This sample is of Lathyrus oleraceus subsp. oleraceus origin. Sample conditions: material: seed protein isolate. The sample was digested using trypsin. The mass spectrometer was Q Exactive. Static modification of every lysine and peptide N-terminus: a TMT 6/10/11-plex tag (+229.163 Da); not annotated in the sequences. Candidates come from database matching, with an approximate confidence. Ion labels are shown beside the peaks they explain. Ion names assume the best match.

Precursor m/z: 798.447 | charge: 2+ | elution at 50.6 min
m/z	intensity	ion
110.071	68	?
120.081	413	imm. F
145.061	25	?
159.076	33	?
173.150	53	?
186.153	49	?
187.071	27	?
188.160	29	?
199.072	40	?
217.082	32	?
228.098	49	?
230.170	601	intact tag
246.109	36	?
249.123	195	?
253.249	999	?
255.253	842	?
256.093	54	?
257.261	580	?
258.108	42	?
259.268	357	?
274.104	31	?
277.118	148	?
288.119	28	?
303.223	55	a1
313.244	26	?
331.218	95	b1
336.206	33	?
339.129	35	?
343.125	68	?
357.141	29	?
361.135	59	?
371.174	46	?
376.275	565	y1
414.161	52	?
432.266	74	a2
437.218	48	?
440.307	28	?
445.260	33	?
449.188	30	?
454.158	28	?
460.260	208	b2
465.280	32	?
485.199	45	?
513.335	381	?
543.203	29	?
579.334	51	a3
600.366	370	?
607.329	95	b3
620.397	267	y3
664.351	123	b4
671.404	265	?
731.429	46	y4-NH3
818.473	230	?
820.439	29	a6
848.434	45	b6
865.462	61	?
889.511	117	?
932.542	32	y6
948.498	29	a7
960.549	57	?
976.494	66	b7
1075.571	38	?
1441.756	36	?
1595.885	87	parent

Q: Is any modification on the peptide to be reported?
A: The answer is no.

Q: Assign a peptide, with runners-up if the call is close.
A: TEFGPSQPFK
Certainty: high

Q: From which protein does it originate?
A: Adenosylhomocysteinase (KIW84_071912, A0A9D4VK01, Pisum sativum), residues 44 to 53.

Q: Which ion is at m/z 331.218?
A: At m/z 331.218 the ion is b1, which denotes the first residue (T), charge 1+.